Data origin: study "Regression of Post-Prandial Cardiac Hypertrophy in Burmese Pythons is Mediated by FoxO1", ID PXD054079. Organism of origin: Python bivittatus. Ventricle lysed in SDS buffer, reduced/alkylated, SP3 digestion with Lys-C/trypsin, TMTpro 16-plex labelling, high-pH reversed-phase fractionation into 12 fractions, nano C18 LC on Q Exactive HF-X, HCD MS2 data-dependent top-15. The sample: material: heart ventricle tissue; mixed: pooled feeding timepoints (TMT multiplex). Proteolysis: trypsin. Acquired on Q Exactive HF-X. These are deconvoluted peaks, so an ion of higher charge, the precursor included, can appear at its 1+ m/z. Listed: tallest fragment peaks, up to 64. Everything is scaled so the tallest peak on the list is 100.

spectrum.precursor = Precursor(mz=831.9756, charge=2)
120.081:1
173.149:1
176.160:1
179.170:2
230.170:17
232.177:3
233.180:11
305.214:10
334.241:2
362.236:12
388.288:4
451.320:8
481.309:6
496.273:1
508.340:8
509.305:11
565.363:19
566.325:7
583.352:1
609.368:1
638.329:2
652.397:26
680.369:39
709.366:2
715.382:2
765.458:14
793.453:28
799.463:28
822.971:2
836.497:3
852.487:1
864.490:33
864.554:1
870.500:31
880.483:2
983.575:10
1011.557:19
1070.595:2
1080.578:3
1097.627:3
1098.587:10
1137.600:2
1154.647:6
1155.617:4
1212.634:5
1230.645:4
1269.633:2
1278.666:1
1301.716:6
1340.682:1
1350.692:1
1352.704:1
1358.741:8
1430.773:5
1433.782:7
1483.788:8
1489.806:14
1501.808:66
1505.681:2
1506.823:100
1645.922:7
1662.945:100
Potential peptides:
  (tmtpro)-GFGNIAFSGGK(tmtpro)	very strong
Formula: C64[13C]14H121N15[15N]4O20; Calculated monoisotopic mass: 1661.9386 Da; Explained intensity: 62%; Bonds covered: 10 of 10; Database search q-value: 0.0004; Protein match: Fibrinogen beta chain (FGB, A0A9F2RBZ6); Position in protein: 310-320; Residues the ladder does not order: none
Identified fragments: y1 (451.320), y2 (508.340), y3 (565.363), y4 (652.397), y5 (799.463), y6 (870.500), y7 (983.575), y8 (1097.627), y9 (1154.647), y10 (1301.716), b1 (362.236), b2 (509.305), b3 (566.325), b4 (680.369), b5 (793.453), b6 (864.490), b7 (1011.557), b8 (1098.587), b9 (1155.617), b10 (1212.634), y6-H2O (852.487), b8-H2O (1080.578), b9-H2O (1137.600), a1 (334.241), a2 (481.309), a5 (765.458), a6 (836.497), a8 (1070.595), precursor-H2O++ (822.971), precursor (1662.945), F immonium (120.081), whole tag (305.214)